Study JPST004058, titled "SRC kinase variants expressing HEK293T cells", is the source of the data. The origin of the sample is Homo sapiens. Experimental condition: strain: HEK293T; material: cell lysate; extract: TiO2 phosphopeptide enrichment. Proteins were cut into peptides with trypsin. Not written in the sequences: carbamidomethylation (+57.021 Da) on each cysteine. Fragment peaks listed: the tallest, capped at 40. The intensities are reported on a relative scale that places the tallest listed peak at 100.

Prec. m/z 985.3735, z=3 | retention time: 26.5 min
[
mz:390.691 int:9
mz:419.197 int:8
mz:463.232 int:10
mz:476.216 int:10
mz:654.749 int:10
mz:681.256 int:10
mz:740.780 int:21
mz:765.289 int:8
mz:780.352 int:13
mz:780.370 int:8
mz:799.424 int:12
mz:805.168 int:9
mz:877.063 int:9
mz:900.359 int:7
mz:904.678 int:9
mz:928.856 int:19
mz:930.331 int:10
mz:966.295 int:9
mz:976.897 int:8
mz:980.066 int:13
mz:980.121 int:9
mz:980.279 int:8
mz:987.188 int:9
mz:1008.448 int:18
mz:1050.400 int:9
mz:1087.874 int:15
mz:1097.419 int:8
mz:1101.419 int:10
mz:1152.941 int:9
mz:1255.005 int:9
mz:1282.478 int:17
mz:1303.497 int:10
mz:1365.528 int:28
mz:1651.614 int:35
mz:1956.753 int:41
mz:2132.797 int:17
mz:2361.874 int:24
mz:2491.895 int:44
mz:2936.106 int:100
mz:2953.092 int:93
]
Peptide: GGGGYGGSGDGYNGFGNDGGY[Phospho]GGGGPGYSGGSR, 0.90
PTMs: phosphorylation on Y21 | Theoretical neutral mass: 2953.0961 Da | Precursor error: +0.9 ppm | Backbone bonds with an ion: 13 of 32 | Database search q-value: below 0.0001 | Order not shown by the fragments: G1-S8, Y12-F15, G16-N17, G20-Y21, P26-Y28, S29-R33
Peak identities:
390.691 → y8++
419.197 → y9++
463.232 → y5
476.216 → y11++
654.749 → y14++
740.780 → y16++
765.289 → b10
780.370 → y8
1008.448 → y12
1152.941 → y24++
1303.497 → b15
1365.528 → y15
1651.614 → y18
2132.797 → y22
2361.874 → y25
2491.895 → b28